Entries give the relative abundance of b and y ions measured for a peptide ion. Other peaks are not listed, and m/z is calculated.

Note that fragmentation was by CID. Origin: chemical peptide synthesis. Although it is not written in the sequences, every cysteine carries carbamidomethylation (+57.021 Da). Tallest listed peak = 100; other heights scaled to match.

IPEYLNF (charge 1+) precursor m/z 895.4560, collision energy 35
MZ = 280.129; I = 4; ion = y2
MZ = 340.187; I = 8; ion = b3
MZ = 393.213; I = 1; ion = y3
MZ = 503.250; I = 59; ion = b4
MZ = 556.277; I = 7; ion = y4
MZ = 616.334; I = 67; ion = b5
MZ = 685.319; I = 17; ion = y5
MZ = 730.377; I = 100; ion = b6
MZ = 782.372; I = 24; ion = y6

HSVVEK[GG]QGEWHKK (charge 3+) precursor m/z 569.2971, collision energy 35
MZ = 206.637; I = 4; ion = y3^2
MZ = 225.098; I = 14; ion = b2
MZ = 275.208; I = 9; ion = y2
MZ = 276.642; I = 4; ion = b5^2
MZ = 324.167; I = 17; ion = b3
MZ = 364.198; I = 4; ion = y5^2
MZ = 397.711; I = 5; ion = b6^2
MZ = 412.267; I = 11; ion = y3
MZ = 423.235; I = 8; ion = b4
MZ = 456.738; I = 7; ion = y7^2
MZ = 461.741; I = 8; ion = b7^2
MZ = 490.251; I = 9; ion = b8^2
MZ = 552.278; I = 69; ion = b5
MZ = 554.773; I = 26; ion = b9^2
MZ = 577.807; I = 10; ion = y8^2
MZ = 598.346; I = 16; ion = y4
MZ = 642.328; I = 18; ion = y9^2
MZ = 647.812; I = 3; ion = b10^2
MZ = 691.862; I = 37; ion = y10^2
MZ = 716.342; I = 13; ion = b11^2
MZ = 727.389; I = 9; ion = y5
MZ = 741.397; I = 59; ion = y11^2
MZ = 780.389; I = 72; ion = b12^2
MZ = 784.410; I = 100; ion = y6
MZ = 794.416; I = 7; ion = b6
MZ = 912.469; I = 6; ion = y7
MZ = 922.474; I = 4; ion = b7
MZ = 979.496; I = 2; ion = b8
MZ = 1108.538; I = 2; ion = b9
MZ = 1154.607; I = 1; ion = y8
MZ = 1294.617; I = 2; ion = b10

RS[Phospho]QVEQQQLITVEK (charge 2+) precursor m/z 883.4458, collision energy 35
MZ = 276.155; I = 13; ion = y2
MZ = 324.107; I = 18; ion = b2
MZ = 375.224; I = 23; ion = y3
MZ = 452.165; I = 3; ion = b3
MZ = 476.271; I = 100; ion = y4
MZ = 532.730; I = 9; ion = b8^2
MZ = 551.234; I = 22; ion = b4
MZ = 589.356; I = 49; ion = y5
MZ = 608.333; I = 3; ion = y10^2
MZ = 645.814; I = 13; ion = b10^2
MZ = 657.867; I = 6; ion = y11^2
MZ = 680.276; I = 48; ion = b5
MZ = 696.338; I = 4; ion = b11^2
MZ = 702.440; I = 34; ion = y6
MZ = 745.872; I = 9; ion = b12^2
MZ = 805.395; I = 4; ion = y13^2
MZ = 808.335; I = 30; ion = b6
MZ = 810.393; I = 18; ion = b13^2
MZ = 830.498; I = 21; ion = y7
MZ = 936.393; I = 20; ion = b7
MZ = 958.557; I = 18; ion = y8
MZ = 1064.452; I = 19; ion = b8
MZ = 1086.615; I = 43; ion = y9
MZ = 1177.536; I = 39; ion = b9
MZ = 1215.658; I = 34; ion = y10
MZ = 1290.620; I = 81; ion = b10
MZ = 1314.726; I = 12; ion = y11
MZ = 1391.668; I = 9; ion = b11
MZ = 1442.785; I = 22; ion = y12
MZ = 1490.736; I = 17; ion = b12
MZ = 1609.783; I = 1; ion = y13
MZ = 1619.779; I = 10; ion = b13

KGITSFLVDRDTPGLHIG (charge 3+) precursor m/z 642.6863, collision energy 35
MZ = 326.182; I = 4; ion = y3
MZ = 400.255; I = 1; ion = b4
MZ = 483.262; I = 7; ion = y9^2
MZ = 487.287; I = 2; ion = b5
MZ = 496.288; I = 2; ion = y5
MZ = 540.775; I = 2; ion = y10^2
MZ = 559.322; I = 6; ion = b10^2
MZ = 590.309; I = 4; ion = y11^2
MZ = 593.341; I = 9; ion = y6
MZ = 616.835; I = 9; ion = b11^2
MZ = 634.356; I = 17; ion = b6
MZ = 667.359; I = 9; ion = b12^2
MZ = 694.388; I = 6; ion = y7
MZ = 715.886; I = 2; ion = b13^2
MZ = 720.386; I = 8; ion = y13^2
MZ = 744.396; I = 10; ion = b14^2
MZ = 747.440; I = 3; ion = b7
MZ = 763.902; I = 6; ion = y14^2
MZ = 800.938; I = 100; ion = b15^2
MZ = 809.415; I = 2; ion = y8
MZ = 814.426; I = 14; ion = y15^2
MZ = 846.508; I = 3; ion = b8
MZ = 869.468; I = 43; ion = b16^2
MZ = 870.968; I = 11; ion = y16^2
MZ = 899.478; I = 58; ion = y17^2
MZ = 961.535; I = 3; ion = b9
MZ = 965.516; I = 1; ion = y9